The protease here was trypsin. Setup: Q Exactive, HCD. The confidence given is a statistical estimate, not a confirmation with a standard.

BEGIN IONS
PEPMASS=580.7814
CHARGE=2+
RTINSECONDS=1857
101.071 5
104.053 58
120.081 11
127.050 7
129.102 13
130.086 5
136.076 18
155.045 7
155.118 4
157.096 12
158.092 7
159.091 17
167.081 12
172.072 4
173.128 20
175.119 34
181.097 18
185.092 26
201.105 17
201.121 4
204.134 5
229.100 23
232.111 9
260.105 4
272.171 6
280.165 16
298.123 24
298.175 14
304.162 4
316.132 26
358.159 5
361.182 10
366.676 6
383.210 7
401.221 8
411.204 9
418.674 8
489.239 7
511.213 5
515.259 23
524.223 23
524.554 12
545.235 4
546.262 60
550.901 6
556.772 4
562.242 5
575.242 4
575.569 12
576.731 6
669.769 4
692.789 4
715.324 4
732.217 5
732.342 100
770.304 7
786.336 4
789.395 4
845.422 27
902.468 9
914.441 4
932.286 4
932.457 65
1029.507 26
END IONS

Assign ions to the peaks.
m/z 101.071: immonium Q
m/z 104.053: immonium M
m/z 157.096: internal PS-CO
m/z 158.092: y1-NH3+
m/z 159.091: immonium W
m/z 167.081: internal PS-H2O
m/z 173.128: internal SI-CO
m/z 175.119: y1+
m/z 185.092: internal PS
m/z 201.105: a2+
m/z 201.121: internal SI
m/z 229.100: b2+
m/z 280.165: internal PSI-H2O
m/z 298.123: b3-H2O+
m/z 298.175: internal PSI
m/z 304.162: y2+
m/z 316.132: b3+
m/z 358.159: y6-NH3++
m/z 361.182: y3+
m/z 366.676: y6++
m/z 411.204: b4-H2O+
m/z 489.239: y4+
m/z 515.259: y9++
m/z 546.262: y5+
m/z 732.342: y6+
m/z 845.422: y7+
m/z 914.441: y8-H2O+
m/z 932.457: y8+
m/z 1029.507: y9+

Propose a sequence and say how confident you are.
  MPSIWGQGER | near certain